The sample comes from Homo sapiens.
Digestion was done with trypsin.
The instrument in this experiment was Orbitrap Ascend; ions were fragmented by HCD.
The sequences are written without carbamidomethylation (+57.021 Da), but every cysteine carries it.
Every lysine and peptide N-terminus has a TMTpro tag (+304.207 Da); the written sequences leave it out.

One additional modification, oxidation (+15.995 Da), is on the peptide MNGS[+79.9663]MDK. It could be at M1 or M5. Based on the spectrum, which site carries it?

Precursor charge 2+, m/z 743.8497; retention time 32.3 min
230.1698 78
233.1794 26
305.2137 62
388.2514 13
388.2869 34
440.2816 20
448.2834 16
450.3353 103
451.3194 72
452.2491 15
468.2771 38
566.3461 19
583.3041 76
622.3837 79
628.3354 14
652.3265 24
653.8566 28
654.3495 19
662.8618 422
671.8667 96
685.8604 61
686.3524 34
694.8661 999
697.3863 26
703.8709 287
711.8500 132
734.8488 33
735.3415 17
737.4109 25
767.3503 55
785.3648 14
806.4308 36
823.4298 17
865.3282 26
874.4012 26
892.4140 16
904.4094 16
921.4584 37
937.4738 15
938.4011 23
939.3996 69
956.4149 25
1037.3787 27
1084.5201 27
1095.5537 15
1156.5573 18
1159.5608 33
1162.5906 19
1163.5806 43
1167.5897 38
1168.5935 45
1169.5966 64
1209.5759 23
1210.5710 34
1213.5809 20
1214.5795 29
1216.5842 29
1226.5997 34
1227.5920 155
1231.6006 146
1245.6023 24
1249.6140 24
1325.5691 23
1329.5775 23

M1 fits b1 at 452.2491 and y3 at 697.3863; the alternative, M5, fails to. The modified site is M1, giving M[+15.9949]NGS[+79.9663]MDK.

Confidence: 99%
Marked peaks:
ion	m/z
y1 +K	451.32
y2 +D	566.35
y3 +M	697.39
b1 +M[+15.9949]	452.25
y5-H3PO4	823.43
y6-H3PO4	937.47
b6-H3PO4	938.40
prec-H3PO4^2	694.87
prec-CH4SO^2	711.85
prec-H2O^2	734.85
prec-NH3^2	735.34
whole tag	305.21